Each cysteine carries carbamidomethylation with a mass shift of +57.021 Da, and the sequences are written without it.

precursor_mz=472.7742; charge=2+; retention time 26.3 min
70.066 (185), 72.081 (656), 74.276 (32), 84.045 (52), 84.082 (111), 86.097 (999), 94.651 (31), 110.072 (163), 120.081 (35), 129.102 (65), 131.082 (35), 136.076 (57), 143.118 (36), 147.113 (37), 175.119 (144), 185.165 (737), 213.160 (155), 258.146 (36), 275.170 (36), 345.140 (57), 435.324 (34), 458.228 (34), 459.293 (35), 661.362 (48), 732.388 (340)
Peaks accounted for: 72.08 is immonium V; 84.05 is immonium Q-NH3; 84.08 is immonium K-NH3; 86.10 is immonium L/I; 129.10 is y(1)-H2O; 147.11 is y(1); 185.17 is a(2); 213.16 is b(2); 258.15 is y(2)-NH3; 275.17 is y(2); 345.14 is int. GTDA; 459.29 is y(4); 732.39 is y(7)
Match: LVGTDALQK, 0.98
Modifications: none | Molecular formula: C41H73N11O14 | Theoretical neutral mass: 943.5338 Da | Precursor neutral mass: 943.534 Da

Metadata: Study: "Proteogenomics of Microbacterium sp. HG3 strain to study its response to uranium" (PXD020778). Source species: Microbacterium sp. Sample details: strain: HG3. Digestion was done with trypsin. Analysis was carried out on Q Exactive HF.